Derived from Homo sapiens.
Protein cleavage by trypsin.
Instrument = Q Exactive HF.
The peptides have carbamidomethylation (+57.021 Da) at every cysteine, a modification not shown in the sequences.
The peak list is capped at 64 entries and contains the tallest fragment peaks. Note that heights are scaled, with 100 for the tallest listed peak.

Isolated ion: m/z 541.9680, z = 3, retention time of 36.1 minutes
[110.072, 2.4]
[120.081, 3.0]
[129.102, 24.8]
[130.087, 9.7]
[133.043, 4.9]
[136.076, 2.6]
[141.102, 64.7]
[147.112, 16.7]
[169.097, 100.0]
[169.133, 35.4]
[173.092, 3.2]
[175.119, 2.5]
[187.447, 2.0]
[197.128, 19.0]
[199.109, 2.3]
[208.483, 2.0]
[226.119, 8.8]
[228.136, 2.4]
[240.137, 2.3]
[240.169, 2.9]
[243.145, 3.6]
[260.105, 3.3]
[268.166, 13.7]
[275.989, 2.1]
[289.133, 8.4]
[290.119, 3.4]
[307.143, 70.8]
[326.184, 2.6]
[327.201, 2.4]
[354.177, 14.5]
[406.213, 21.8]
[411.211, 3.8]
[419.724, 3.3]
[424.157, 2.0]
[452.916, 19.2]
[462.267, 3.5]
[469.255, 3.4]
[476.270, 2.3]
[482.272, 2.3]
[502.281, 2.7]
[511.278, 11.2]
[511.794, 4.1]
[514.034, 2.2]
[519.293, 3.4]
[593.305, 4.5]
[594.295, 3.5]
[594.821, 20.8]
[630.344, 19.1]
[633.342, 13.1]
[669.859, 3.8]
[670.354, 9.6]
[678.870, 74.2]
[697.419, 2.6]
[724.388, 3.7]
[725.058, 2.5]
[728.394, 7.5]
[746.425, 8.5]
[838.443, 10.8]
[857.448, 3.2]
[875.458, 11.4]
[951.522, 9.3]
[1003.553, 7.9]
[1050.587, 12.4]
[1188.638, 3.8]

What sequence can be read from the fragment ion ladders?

The precursor ion at m/z 541.9680 carries charge 3+, so its neutral mass is 1622.882 Da.

We read the y series from the C-terminus, starting from water plus a proton (19.018):
y1 147.112: +128.094 = K
y2 307.143: +160.031 = C(+57.02)
y3 406.213: +99.070 = V
y4 519.293: +113.080 = L/I
y5 633.342: +114.049 = N
y6 746.425: +113.083 = L/I
y7 875.458: +129.033 = E
y8 1003.553: +128.095 = K
y10 1188.638: +185.085 = a gap that fits A + N, or G + Q (order open)
Whole peptide (MH+) minus the last y ion: 435.25 = an open gap

The b ladder begins at 1.007 (a proton) and is read from the N-terminus:
b2 169.097: +168.090 = a gap that fits A + P (order open)
b3 268.166: +99.069 = V

Given the precursor mass, the b ion at 268.166 and the y ion at 1188.638 break bonds that are 168.09 apart: a gap that fits A + P (order open)

That gives [gap 168.090]V[gap 168.09][gap 185.085]KELNLVCK; these steps do not settle the rest. L = Leu or Ile.

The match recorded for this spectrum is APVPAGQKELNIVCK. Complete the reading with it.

AP weighs 168.090, for the gap of 168.090.
PA weighs 168.090, for the gap of 168.09.
GQ weighs 185.080, for the gap of 185.085.
The peptide's calculated mass is 1622.881 Da.

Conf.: 99%
What each peak is: 129.102 y1-H2O+ | 130.087 y1-NH3+ | 133.043 C(cam) immonium | 141.102 a2+ | 147.112 y1+ | 169.097 b2+ | 169.133 internal PV-CO | 197.128 internal PV | 226.119 internal PAG | 228.136 internal LN | 240.169 a3+ | 260.105 internal VC | 268.166 b3+ | 289.133 y2-H2O+ | 290.119 y2-NH3+ | 307.143 y2+ | 327.201 internal NIV | 354.177 internal PAGQ | 406.213 y3+ | 452.916 y12+++ | 482.272 internal PAGQK | 502.281 y8++ | 519.293 y4+ | 594.821 y10++ | 630.344 y11++ | 633.342 y5+ | 669.859 y12-H2O++ | 670.354 y12-NH3++ | 678.870 y12++ | 728.394 y13++ | 746.425 y6+ | 857.448 y7-H2O+ | 875.458 y7+ | 1003.553 y8+ | 1188.638 y10+